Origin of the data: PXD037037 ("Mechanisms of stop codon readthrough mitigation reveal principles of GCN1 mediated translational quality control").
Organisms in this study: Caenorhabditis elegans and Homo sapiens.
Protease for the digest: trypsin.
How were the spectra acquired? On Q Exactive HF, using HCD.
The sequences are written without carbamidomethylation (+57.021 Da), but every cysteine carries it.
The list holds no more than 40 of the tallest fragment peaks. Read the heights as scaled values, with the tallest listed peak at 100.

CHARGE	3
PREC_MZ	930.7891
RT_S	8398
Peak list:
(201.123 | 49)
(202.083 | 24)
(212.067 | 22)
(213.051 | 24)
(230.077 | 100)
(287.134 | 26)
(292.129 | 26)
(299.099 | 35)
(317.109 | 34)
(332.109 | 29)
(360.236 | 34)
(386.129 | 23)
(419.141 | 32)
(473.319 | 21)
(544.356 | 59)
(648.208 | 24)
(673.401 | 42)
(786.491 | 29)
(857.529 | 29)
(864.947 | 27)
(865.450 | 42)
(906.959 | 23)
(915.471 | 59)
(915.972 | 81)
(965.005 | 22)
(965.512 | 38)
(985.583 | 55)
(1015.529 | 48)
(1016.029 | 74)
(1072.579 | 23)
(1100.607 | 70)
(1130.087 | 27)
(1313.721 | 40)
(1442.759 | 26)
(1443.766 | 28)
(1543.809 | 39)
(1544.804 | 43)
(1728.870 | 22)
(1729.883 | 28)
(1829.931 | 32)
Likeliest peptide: DNSSEDITVTGQTENVDQALEALRGK - 99%
Chemical formula: C113H188N34O48
Error: +5.0 ppm
Bonds covered: 16 of 25
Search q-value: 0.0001
Organism: Caenorhabditis elegans
Ion assignments: 360.236 [y3] | 473.319 [y4] | 544.356 [y5] | 673.401 [y6] | 985.583 [y9] | 1100.607 [y10] | 1313.721 [y12] | 1442.759 [y13] | 1543.809 [y14] | 864.947 [y16^2] | 1829.931 [y17] | 915.471 [y17^2] | 965.005 [y18^2] | 1015.529 [y19^2] | 230.077 [b2] | 317.109 [b3] | 648.208 [b6] | 906.959 [y17-NH3^2] | 212.067 [b2-H2O] | 213.051 [b2-NH3] | 299.099 [b3-H2O] | 386.129 [b4-H2O] | 202.083 [a2] | 201.123 [int TV] | 287.134 [int TGQ] | 332.109 [int SED] | 419.141 [int SSED] | 865.450 [y16^2 13C] | 915.972 [y17^2 13C] | 965.512 [y18^2 13C] | 1016.029 [y19^2 13C] | 1443.766 [y13 13C] | 1544.804 [y14 13C]